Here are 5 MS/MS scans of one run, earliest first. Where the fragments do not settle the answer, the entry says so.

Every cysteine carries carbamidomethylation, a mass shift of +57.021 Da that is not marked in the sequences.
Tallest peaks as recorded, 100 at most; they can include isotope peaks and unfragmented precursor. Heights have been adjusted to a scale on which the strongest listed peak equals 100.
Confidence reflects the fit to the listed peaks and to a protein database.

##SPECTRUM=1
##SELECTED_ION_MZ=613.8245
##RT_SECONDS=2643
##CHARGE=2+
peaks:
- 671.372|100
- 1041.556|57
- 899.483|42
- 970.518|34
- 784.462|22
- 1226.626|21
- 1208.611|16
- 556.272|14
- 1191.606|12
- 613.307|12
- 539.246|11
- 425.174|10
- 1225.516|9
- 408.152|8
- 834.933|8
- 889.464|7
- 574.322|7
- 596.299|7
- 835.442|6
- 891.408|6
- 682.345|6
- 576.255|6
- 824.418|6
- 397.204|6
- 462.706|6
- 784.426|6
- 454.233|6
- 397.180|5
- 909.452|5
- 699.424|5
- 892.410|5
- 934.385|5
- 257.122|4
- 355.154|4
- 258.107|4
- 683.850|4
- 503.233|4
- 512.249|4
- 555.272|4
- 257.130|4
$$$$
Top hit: GQAADLPDAAVAK
Match probability: 99%
Alternative assignments: none
Intensity explained: 61%
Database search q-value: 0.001
Protein: Uncharacterized protein (A0A6M4B9K2)
Annotation: 574.32 -> y6 | 671.37 -> y7 | 784.46 -> y8 | 899.48 -> y9 | 970.52 -> y10 | 1041.56 -> y11 | 257.12 -> b3 | 556.27 -> b6 | 425.17 -> b5-H2O | 539.25 -> b6-NH3 | 258.11 -> internal AAD | 454.23 -> internal PDAAV

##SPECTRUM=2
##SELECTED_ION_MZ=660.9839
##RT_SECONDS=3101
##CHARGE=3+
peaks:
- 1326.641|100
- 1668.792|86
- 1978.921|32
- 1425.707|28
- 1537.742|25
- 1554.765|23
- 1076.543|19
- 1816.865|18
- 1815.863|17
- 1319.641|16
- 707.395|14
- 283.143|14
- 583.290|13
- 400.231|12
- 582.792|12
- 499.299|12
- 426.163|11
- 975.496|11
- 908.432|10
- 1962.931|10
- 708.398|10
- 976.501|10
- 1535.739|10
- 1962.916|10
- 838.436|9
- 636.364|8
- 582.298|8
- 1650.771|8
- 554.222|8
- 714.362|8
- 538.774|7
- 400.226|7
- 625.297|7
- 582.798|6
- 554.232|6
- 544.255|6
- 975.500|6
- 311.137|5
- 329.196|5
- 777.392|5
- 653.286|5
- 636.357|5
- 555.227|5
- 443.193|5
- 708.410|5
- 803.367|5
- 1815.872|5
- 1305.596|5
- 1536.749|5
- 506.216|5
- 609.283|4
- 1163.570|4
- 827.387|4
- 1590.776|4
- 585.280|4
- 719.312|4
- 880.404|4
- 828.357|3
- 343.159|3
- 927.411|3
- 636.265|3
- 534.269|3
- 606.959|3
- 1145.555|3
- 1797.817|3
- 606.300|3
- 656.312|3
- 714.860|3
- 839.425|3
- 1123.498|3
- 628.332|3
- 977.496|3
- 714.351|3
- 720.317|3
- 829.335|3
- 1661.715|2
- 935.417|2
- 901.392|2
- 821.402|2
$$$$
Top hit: YFDQVYSTHMAHVAPGR isolated at M+2
Match probability: 99%
Alternative assignments: none
Intensity explained: 71%
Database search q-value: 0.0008
Annotation: 329.20 -> y3 | 400.23 -> y4 | 499.30 -> y5 | 636.36 -> y6 | 707.40 -> y7 | 838.44 -> y8 | 975.50 -> y9 | 1076.54 -> y10 | 538.77 -> y10^2+ | 1163.57 -> y11 | 582.30 -> y11^2+ | 1326.64 -> y12 | 1425.71 -> y13 | 777.39 -> y14^2+ | 1668.79 -> y15 | 1815.86 -> y16 | 908.43 -> y16^2+ | 311.14 -> b2 | 426.16 -> b3 | 554.22 -> b4 | 653.29 -> b5 | 821.40 -> y8-NH3 | 1145.56 -> y11-H2O | 1535.74 -> y14-H2O | 1650.77 -> y15-H2O | 636.27 -> b5-NH3 | 1123.50 -> b9-H2O | 283.14 -> a2 | 625.30 -> a5 | 1978.92 -> p | 343.16 -> internal DQV | 555.23 -> b4 13C | 582.80 -> y11^2+ 13C | 708.40 -> y7 13C | 976.50 -> y9 13C | 1536.75 -> y14-H2O 13C | 1537.74 -> y14-H2O 13C2 | 1816.87 -> y16 13C

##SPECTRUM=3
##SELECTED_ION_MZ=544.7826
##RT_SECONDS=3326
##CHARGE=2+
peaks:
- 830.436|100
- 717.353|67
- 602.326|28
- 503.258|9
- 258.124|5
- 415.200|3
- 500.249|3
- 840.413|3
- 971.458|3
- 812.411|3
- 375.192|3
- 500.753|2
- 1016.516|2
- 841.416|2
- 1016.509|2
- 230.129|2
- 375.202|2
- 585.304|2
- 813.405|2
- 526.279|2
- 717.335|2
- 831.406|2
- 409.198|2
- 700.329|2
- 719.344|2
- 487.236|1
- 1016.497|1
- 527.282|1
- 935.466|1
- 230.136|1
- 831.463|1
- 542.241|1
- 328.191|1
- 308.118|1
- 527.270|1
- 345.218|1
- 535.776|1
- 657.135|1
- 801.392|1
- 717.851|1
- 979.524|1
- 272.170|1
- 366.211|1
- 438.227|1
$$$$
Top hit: AWLDVQAER isolated at M+1
Match probability: 50%
Alternative assignments: AWIDVQAER isolated at M+1 [50%]
The sequence fits with Ile and with Leu.
Annotation, assuming the first: 375.20 -> y3 | 503.26 -> y4 | 602.33 -> y5 | 717.35 -> y6 | 830.44 -> y7 | 1016.52 -> y8 | 258.12 -> b2 | 585.30 -> b5 | 700.33 -> y6-NH3 | 500.25 -> y8-NH3^2+ | 230.13 -> a2 | 415.20 -> internal WLD | 500.75 -> y8-NH3^2+ 13C

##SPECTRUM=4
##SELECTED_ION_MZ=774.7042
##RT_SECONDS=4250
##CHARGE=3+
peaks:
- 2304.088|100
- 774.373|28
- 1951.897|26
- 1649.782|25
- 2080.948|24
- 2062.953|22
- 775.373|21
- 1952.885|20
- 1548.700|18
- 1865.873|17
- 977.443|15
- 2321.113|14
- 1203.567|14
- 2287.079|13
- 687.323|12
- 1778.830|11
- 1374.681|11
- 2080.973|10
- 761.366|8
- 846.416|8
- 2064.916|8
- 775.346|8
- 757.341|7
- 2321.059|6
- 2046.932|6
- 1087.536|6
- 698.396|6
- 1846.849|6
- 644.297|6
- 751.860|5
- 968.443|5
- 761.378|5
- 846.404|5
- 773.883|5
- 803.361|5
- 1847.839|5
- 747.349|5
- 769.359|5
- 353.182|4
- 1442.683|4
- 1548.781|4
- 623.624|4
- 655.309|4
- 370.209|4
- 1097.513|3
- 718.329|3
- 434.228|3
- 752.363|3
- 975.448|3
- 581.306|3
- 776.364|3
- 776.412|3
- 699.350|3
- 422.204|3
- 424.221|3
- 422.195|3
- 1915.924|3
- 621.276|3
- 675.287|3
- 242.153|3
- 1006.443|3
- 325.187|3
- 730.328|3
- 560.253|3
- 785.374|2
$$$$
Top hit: QLQSSEFEGLDLEAGHFTEGK
Match probability: 99%
Alternative assignments: none
Intensity explained: 27%
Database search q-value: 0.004
Annotation: 434.23 -> y4 | 846.42 -> y8 | 975.45 -> y9 | 1203.57 -> y11 | 751.86 -> y14^2+ | 1649.78 -> y15 | 1778.83 -> y16 | 1865.87 -> y17 | 2080.95 -> y19 | 1097.51 -> y20^2+ | 242.15 -> b2 | 370.21 -> b3 | 1006.44 -> b9 | 968.44 -> y18-NH3^2+ | 2062.95 -> y19-H2O | 353.18 -> b3-NH3 | 655.31 -> b6-H2O | 803.36 -> b7-NH3 | 752.36 -> y14^2+ 13C

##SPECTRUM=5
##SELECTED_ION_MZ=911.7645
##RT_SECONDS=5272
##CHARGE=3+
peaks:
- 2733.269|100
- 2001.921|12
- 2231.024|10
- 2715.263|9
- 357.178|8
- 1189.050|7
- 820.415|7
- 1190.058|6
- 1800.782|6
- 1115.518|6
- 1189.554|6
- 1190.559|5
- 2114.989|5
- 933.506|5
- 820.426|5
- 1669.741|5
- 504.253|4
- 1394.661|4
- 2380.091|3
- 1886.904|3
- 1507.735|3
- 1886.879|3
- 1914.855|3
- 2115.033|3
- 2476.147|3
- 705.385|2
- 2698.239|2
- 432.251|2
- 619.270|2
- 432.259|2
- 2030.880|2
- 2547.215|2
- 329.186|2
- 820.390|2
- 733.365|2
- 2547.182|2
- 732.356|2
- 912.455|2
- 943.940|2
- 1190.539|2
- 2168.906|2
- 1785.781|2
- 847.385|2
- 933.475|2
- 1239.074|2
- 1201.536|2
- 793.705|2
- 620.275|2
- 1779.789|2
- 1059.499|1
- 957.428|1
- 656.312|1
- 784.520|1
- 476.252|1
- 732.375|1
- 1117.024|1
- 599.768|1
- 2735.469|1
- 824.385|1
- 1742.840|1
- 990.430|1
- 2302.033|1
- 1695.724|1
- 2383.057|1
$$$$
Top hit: not identified

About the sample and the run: Proteolytic enzyme: trypsin. Spectra were acquired on timsTOF HT.